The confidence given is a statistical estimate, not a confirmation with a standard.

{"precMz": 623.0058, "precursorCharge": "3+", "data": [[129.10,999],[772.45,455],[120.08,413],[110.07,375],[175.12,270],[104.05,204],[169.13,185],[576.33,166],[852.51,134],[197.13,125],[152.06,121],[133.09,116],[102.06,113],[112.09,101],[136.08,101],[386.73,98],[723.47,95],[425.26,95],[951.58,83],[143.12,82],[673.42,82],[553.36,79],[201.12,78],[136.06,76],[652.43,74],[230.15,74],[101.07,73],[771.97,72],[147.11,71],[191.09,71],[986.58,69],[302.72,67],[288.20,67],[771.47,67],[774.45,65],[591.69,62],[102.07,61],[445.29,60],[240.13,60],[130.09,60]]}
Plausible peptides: {"TKGEAGTGDVVEAVKHIR": "very strong, 99%"}
Mods: none | Calculated monoisotopic mass: 1865.9959 Da | Precursor error: -0.2 ppm | Explained intensity: 27% | Backbone bonds with an ion: 9 of 17 | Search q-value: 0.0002 | Protein: Probable pyridoxal 5'-phosphate synthase subunit pdx-1 (pdx-1, Q9C1K6) | Location: 154-171 | Neutral mass: 1865.996 Da | Order not shown by the fragments: T1-K2, G3-V10
Fragment matches:
| m/z | ion |
|---|---|
| 102.06 | imm. E |
| 110.07 | imm. H |
| 112.09 | imm. R-NH3 |
| 175.12 | y1 |
| 230.15 | b2 |
| 288.20 | y2 |
| 425.26 | y3 |
| 553.36 | y4 |
| 652.43 | y5 |
| 723.47 | y6 |
| 852.51 | y7 |
| 951.58 | y8 |

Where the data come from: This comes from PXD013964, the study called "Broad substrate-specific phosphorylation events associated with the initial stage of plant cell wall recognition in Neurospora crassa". Species of origin: Neurospora crassa. Sample details: strain: FGSC 2489; genotype: wild type; medium: Vogel's salts, pre-grown on 2% sucrose; treatment: D-galacturonic acid + L-rhamnose; dose: 1 mM each; time: 2 minute; extract: IMAC phosphopeptide enrichment. The protease used was trypsin. These spectra were measured on Q Exactive.